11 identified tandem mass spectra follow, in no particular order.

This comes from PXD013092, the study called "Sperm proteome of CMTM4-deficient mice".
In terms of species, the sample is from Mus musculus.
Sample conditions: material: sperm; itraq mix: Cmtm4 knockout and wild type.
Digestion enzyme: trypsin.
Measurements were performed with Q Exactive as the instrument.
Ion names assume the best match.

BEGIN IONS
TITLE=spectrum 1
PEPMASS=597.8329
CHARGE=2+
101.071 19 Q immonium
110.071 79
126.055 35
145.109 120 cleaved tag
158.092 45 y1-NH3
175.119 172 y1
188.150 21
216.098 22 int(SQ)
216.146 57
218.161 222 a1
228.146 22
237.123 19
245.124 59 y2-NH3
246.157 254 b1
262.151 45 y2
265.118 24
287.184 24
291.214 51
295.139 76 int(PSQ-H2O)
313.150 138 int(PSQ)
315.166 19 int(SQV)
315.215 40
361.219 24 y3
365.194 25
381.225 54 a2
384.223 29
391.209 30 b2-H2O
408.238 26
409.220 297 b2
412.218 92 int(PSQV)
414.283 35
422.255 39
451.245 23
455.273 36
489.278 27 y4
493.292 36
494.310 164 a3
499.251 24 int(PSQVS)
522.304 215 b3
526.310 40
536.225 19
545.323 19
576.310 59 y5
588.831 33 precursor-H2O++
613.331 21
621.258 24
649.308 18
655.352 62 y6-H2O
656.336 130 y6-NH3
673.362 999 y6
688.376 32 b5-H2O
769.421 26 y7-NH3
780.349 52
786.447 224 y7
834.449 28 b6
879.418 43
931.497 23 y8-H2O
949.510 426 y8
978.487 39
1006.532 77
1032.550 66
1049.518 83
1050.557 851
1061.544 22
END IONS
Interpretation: [iTRAQ4plex]-TYLPSQVSR
P(correct): 0.99
Mods: an iTRAQ 4-plex tag on the N-terminus
Precursor error: -1.1 ppm
Matched intensity: 68%
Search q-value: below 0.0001

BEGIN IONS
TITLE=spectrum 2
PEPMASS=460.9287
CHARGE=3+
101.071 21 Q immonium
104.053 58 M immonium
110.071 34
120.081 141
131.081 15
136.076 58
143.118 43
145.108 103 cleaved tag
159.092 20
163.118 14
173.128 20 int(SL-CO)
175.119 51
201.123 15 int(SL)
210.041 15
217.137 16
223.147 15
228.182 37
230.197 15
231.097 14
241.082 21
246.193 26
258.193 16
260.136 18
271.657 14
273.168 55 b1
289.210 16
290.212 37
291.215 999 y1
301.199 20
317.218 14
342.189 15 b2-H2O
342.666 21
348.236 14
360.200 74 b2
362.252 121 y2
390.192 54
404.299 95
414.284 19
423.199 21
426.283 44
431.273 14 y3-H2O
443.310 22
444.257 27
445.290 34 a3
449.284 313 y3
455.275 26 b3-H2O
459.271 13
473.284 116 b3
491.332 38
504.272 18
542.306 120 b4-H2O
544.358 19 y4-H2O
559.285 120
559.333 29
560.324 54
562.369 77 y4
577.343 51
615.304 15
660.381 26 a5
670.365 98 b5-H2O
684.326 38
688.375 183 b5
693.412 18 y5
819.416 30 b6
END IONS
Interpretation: [iTRAQ4plex]-QSLSQMLSAK[iTRAQ4plex]
P(correct): 0.99
Mods: an iTRAQ 4-plex tag on the N-terminus and an iTRAQ 4-plex tag on K10
Precursor error: -3.1 ppm
Matched intensity: 65%
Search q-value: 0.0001

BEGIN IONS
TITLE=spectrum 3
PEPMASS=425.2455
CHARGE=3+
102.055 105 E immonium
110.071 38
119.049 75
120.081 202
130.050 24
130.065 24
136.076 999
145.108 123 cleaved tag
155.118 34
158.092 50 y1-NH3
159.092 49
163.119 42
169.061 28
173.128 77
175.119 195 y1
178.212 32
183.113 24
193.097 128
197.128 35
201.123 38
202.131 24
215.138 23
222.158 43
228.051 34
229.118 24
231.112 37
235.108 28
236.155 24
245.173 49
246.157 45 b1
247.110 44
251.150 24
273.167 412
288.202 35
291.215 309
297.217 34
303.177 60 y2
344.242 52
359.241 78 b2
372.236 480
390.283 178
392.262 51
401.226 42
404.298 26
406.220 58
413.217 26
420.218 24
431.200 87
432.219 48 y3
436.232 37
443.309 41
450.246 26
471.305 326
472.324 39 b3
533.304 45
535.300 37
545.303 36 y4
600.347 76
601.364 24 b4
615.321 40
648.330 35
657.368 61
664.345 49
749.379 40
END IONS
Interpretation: [iTRAQ4plex]-TLIEQIEQR
P(correct): 0.90
Mods: an iTRAQ 4-plex tag on the N-terminus
Precursor error: -1.0 ppm
Matched intensity: 14%
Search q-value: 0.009

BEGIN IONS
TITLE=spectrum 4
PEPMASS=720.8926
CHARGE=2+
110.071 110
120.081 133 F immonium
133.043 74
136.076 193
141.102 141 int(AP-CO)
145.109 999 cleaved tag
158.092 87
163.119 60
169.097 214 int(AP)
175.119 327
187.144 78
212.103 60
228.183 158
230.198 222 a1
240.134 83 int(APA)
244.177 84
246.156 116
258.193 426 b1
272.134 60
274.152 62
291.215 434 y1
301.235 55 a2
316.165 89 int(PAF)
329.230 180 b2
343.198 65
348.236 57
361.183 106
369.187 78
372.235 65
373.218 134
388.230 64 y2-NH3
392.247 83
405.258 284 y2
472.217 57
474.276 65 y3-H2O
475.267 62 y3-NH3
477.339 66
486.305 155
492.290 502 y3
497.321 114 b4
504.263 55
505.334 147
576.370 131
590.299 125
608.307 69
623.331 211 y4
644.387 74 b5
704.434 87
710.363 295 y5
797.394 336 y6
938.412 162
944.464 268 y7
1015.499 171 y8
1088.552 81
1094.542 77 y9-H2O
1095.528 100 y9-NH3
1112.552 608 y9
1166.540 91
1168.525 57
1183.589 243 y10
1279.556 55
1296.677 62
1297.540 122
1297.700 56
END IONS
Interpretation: [iTRAQ4plex]-IAPAFSSMSNK[iTRAQ4plex]
P(correct): 0.99
Mods: an iTRAQ 4-plex tag on the N-terminus and an iTRAQ 4-plex tag on K11
Precursor error: +1.4 ppm
Matched intensity: 64%
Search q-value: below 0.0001

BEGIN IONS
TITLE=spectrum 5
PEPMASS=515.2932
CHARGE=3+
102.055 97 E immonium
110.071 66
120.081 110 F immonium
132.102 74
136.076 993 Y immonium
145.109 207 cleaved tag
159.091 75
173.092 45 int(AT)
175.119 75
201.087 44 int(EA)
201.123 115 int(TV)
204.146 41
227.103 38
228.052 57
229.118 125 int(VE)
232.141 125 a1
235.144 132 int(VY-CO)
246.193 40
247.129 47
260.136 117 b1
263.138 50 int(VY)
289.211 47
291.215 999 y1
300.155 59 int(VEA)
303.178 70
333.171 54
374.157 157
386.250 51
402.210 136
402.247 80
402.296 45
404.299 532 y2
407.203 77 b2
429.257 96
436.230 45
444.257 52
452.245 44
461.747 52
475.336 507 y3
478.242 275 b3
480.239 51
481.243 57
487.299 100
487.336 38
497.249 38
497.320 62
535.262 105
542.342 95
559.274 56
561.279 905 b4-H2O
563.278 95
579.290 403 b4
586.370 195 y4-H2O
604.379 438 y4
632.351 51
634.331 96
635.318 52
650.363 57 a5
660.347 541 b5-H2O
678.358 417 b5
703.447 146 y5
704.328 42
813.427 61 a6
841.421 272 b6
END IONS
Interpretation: [iTRAQ4plex]-DFATVYVEAIK[iTRAQ4plex]
P(correct): 0.99
Mods: an iTRAQ 4-plex tag on the N-terminus and an iTRAQ 4-plex tag on K11
Precursor error: +2.6 ppm
Matched intensity: 77%
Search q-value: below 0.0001

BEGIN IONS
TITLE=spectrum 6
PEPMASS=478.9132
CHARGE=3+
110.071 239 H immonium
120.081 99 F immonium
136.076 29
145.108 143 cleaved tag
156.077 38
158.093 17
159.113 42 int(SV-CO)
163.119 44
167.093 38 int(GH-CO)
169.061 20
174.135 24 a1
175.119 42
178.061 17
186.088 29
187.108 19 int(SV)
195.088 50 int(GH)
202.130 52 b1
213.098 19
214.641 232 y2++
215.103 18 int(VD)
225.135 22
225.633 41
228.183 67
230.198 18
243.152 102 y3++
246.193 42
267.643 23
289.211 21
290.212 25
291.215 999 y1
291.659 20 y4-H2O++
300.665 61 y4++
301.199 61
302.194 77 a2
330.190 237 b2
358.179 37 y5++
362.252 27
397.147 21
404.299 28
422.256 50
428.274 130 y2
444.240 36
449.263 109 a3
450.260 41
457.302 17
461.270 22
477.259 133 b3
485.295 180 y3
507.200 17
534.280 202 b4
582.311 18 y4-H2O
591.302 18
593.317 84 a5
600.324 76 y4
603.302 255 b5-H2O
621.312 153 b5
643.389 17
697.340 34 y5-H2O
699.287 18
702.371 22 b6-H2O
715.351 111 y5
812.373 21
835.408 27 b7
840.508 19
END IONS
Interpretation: [iTRAQ4plex]-GQFGSVDDGHK[iTRAQ4plex]
P(correct): 0.99
Mods: an iTRAQ 4-plex tag on the N-terminus and an iTRAQ 4-plex tag on K11
Precursor error: +2.4 ppm
Matched intensity: 81%
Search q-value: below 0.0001

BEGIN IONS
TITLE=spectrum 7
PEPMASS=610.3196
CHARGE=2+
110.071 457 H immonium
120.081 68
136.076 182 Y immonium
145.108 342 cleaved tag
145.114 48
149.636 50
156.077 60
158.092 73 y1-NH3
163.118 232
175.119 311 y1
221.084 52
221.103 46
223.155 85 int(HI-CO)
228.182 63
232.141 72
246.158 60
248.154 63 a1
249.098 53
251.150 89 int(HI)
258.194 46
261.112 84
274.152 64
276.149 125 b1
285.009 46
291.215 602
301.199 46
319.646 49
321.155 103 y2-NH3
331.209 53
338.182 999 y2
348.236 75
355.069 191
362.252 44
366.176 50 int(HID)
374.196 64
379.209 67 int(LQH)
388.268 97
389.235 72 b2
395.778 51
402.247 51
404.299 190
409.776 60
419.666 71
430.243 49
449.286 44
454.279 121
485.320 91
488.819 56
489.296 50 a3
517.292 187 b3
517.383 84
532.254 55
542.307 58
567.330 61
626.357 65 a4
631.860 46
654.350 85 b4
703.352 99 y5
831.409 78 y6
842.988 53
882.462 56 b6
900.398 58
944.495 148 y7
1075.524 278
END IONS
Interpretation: [iTRAQ4plex]-MLQHIDYR
P(correct): 0.99
Mods: an iTRAQ 4-plex tag on the N-terminus
Precursor error: -4.5 ppm
Matched intensity: 50%
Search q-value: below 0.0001

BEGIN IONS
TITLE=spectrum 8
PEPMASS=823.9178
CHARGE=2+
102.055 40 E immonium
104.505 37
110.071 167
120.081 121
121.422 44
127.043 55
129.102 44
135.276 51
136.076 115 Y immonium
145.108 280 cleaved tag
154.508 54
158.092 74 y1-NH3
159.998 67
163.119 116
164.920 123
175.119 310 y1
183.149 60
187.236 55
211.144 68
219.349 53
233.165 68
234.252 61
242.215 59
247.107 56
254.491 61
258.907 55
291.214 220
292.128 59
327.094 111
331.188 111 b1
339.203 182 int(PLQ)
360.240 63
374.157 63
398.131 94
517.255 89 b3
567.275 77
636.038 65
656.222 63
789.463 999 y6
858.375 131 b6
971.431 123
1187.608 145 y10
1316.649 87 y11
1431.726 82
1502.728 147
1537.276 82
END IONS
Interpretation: [iTRAQ4plex]-WEGPEDPLQYLR
P(correct): 0.90
Mods: an iTRAQ 4-plex tag on the N-terminus
Precursor error: -0.7 ppm
Matched intensity: 49%
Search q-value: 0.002

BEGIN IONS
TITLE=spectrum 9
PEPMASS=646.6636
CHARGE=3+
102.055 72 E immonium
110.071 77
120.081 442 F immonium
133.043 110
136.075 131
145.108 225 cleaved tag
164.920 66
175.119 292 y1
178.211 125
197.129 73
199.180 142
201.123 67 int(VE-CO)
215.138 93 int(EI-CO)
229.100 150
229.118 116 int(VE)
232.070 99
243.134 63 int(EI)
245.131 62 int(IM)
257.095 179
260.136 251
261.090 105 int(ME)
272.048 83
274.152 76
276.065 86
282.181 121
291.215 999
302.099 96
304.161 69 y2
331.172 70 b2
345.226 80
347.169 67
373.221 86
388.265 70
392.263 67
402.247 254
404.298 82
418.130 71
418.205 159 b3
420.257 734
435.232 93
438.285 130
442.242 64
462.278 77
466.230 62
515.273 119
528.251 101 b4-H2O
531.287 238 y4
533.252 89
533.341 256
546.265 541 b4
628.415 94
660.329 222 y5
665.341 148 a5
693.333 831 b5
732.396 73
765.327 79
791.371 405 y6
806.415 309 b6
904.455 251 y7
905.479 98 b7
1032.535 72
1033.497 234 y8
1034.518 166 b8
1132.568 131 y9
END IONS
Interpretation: [iTRAQ4plex]-ADSQFLVEIMEINER
P(correct): 0.98
Mods: an iTRAQ 4-plex tag on the N-terminus
Precursor error: +0.2 ppm
Matched intensity: 50%
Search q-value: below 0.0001

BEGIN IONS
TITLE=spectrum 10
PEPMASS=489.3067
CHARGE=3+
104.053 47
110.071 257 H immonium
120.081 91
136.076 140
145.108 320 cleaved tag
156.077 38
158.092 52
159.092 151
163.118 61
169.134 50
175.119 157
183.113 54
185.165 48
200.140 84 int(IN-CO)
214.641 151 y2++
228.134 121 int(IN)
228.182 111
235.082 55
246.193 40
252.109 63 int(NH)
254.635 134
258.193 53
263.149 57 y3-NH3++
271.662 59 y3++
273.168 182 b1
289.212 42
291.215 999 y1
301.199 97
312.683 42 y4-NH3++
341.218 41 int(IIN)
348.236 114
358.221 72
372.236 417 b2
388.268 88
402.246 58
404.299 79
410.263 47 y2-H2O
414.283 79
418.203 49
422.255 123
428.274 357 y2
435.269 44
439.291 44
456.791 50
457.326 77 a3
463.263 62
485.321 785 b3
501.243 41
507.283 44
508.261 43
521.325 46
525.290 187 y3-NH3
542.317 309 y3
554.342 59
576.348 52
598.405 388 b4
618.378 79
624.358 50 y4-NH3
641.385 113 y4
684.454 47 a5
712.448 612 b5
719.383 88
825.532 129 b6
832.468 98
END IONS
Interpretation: [iTRAQ4plex]-QVIINLVNHK[iTRAQ4plex]
P(correct): 0.99
Mods: an iTRAQ 4-plex tag on the N-terminus and an iTRAQ 4-plex tag on K10
Precursor error: -2.6 ppm
Matched intensity: 68%
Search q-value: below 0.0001

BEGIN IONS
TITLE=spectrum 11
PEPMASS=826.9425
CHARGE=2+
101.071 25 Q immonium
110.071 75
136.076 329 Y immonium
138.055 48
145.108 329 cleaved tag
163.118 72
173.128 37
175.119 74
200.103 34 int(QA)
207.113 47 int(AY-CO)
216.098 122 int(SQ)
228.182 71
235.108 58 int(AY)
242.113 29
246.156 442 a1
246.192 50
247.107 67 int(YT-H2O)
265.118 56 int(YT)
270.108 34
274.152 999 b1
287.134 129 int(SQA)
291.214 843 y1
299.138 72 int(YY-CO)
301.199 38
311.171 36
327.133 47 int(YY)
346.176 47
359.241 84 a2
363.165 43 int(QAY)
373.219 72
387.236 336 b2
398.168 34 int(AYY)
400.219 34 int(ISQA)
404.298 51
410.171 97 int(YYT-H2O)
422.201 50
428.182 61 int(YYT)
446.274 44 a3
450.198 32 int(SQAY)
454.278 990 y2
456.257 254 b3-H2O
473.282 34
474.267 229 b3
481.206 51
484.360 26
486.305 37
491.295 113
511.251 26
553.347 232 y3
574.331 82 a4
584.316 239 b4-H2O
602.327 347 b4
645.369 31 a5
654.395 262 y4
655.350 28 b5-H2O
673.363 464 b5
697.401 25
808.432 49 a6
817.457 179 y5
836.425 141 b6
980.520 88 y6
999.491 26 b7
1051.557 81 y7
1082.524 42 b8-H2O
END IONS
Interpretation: [iTRAQ4plex]-EISQAYYTVYK[iTRAQ4plex]
P(correct): 0.99
Mods: an iTRAQ 4-plex tag on the N-terminus and an iTRAQ 4-plex tag on K11
Precursor error: +0.2 ppm
Matched intensity: 88%
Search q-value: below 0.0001